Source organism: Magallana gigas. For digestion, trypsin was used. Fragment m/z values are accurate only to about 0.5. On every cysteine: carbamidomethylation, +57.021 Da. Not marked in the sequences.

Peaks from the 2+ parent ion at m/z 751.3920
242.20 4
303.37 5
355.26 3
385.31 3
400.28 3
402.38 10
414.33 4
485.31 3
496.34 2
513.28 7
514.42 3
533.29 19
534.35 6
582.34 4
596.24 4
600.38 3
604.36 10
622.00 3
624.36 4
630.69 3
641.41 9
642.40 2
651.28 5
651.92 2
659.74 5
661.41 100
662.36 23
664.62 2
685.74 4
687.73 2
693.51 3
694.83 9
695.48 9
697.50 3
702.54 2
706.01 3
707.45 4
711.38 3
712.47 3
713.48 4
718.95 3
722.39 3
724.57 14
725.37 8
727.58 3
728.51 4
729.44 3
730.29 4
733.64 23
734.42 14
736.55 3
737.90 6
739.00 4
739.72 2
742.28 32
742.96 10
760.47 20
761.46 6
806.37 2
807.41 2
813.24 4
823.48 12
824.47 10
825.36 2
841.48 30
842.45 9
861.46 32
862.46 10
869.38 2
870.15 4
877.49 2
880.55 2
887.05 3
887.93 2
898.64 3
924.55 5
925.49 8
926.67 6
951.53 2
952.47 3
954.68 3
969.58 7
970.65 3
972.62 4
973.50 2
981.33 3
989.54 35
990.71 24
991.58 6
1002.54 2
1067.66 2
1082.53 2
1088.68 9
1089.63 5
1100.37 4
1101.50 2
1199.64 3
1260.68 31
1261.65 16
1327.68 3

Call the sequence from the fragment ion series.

The neutral mass calculated from the precursor m/z 751.3920 and charge 2+ is 1500.769 Da.

y ions: C-terminus first, starting mass water plus a proton (19.018):
y(n) 402.38: +383.36 = an open gap
y(n) 533.29: +130.91 = M
y(n) 604.36: +71.07 = A
y(n) 661.41: +57.05 = G
y(n) 760.47: +99.06 = V
y(n) 861.46: +100.99 = T
y(n) 989.54: +128.08 = K/Q
y(n) 1088.68: +99.14 = V
y(n) 1260.68: +172.00 = a gap (could be A + T, or D + G, in either order)
From the end of the y ladder to the whole peptide (MH+): 241.10 = a gap (could be K/Q + L/I, in either order)

b-ion ladder, read starting at the N-terminus, from a single proton (1.007):
b2 242.20: +241.19 = a gap (could be K/Q + L/I, in either order)
b4 414.33: +172.13 = a gap (could be A + T, or D + G, in either order)
b5 513.28: +98.95 = V
b6 641.41: +128.13 = K/Q
b8 841.48: +200.07 = a gap (could be A + E, or L/I + S, or T + V, in either order)
b9 898.64: +57.16 = G
b10 969.58: +70.94 = A
b12 1199.64: +230.06 = a gap (could be D + D, or E + T, or M + V, in either order)
b13 1327.68: +128.04 = K/Q
What remains between the final b ion and the whole peptide (MH+, less water)? 156.09 = R

From b 1199.64, y 402.38 and the neutral mass: 99.24 = V

Sequence with mass gaps: [gap 241.19][gap 172.13]V(K/Q)TVGAMV(K/Q)R.

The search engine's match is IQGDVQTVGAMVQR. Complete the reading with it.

IQ weighs 241.143, for the gap of 241.19.
GD weighs 172.048, for the gap of 172.13.
The whole peptide comes to 1500.772 Da, against 1500.769 measured.

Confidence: secure
Ions assigned: 242.20 -> b2+, 385.31 -> y3-NH3+, 402.38 -> y3+, 414.33 -> b4+, 485.31 -> a5+, 496.34 -> b5-NH3+, 513.28 -> b5+, 514.42 -> b5+ iso1, 533.29 -> y4+, 534.35 -> y4+ iso1, 604.36 -> y5+, 624.36 -> b6-NH3+, 641.41 -> b6+, 642.40 -> b6+ iso1, 661.41 -> y6+, 662.36 -> y6+ iso1, 694.83 -> y13++, 742.28 -> parent-H2O++, 760.47 -> y7+, 761.46 -> y7+ iso1, 823.48 -> b8-H2O+, 841.48 -> b8+, 842.45 -> b8+ iso1, 861.46 -> y8+, 862.46 -> y8+ iso1, 880.55 -> b9-H2O+, 898.64 -> b9+, 951.53 -> b10-H2O+, 952.47 -> b10-NH3+, 969.58 -> b10+, 970.65 -> b10+ iso1, 972.62 -> y9-NH3+, 973.50 -> y9-NH3+ iso1, 989.54 -> y9+, 990.71 -> y9+ iso1, 1082.53 -> b11-H2O+, 1088.68 -> y10+, 1089.63 -> y10+ iso1, 1199.64 -> b12+, 1260.68 -> y12+, 1261.65 -> y12+ iso1, 1327.68 -> b13+